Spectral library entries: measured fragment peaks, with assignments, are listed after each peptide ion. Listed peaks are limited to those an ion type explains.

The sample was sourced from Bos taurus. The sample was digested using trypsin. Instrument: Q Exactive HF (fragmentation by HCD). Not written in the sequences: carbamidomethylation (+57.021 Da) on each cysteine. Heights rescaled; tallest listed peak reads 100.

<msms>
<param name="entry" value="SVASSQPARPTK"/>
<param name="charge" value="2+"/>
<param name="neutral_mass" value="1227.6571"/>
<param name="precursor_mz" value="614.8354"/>
<mz_array>129.103 130.086 147.113 159.076 159.113 187.108 216.100 258.144 345.213 384.189 414.199 486.269 521.785 606.327 652.373 669.401 797.460 884.491 954.498 971.527 1024.546 1042.561</mz_array>
<intensity_array>17 7 12 13 83 57 7 27 10 6 6 10 24 6 5 100 18 35 7 36 5 61</intensity_array>
<ion>"y1-H2O" "y1-NH3" "y1" "int AS" "a2" "b2" "int SQ" "b3" "y3" "int SQPA" "b5-H2O" "y9^2" "y10^2" "prec-NH3^2" "y6-NH3" "y6" "y7" "y8" "y9-NH3" "y9" "y10-H2O" "y10"</ion>
</msms>
Match confidence: confident